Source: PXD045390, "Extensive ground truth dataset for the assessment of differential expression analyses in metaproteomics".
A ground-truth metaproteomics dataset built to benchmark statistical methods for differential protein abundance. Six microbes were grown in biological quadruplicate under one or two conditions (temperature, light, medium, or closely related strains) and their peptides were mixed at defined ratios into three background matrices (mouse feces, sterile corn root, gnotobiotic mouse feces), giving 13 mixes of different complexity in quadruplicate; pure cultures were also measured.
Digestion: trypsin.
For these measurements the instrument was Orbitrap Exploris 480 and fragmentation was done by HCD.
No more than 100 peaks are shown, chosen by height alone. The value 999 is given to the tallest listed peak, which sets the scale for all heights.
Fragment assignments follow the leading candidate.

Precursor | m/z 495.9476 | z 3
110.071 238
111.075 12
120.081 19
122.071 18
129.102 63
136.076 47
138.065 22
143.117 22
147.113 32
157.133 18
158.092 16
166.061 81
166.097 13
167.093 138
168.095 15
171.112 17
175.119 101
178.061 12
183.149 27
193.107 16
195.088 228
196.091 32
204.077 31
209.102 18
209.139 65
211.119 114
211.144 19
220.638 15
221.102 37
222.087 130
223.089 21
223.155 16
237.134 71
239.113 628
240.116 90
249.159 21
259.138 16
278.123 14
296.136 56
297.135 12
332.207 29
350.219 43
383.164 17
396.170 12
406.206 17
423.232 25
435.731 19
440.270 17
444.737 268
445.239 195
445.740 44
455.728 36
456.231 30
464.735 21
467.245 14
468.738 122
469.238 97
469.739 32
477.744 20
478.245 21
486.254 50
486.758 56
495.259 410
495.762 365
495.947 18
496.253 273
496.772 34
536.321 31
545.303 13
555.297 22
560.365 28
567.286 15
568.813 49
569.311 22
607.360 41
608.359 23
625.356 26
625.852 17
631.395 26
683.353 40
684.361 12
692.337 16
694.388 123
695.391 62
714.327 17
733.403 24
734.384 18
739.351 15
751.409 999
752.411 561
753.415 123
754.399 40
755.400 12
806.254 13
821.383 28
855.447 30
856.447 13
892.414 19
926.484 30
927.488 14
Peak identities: 175.12 y1 +R | 440.27 y3 +HK | 220.64 y3 2+ | 555.30 y4 +D | 683.35 y5 +Q | 754.40 y6 +A | 855.45 y7 +T | 926.48 y8 +A | 568.81 y10 2+ +PL | 625.36 y11 2+ +L | 237.13 b2 +HV | 350.22 b3 +L | 560.37 b5 +PL | 631.40 b6 +A | 158.09 y1-NH3 | 332.21 b3-H2O | 209.14 a2 | 495.95 p 3+ | 110.07 Imm-H | 111.08 Imm-H 13C | 569.31 y10 2+ 13C | 625.85 y11 2+ 13C | 684.36 y5 13C | 755.40 y6 13C | 856.45 y7 13C | 927.49 y8 13C
Potential peptides:
- HVLPLATAQDHKR	0.99
Theoretical neutral mass: 1484.8212 Da
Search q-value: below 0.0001
Stretches of unproven order: H1-V2, P4-L5, H11-K12
Likely also present: THGSALFTR, charge 2, m/z 495.26; its peaks: 239.11 b2 | 296.14 b3 | 536.32 y4 | 567.29 b6 | 607.36 y5 | 694.39 y6 | 751.41 y7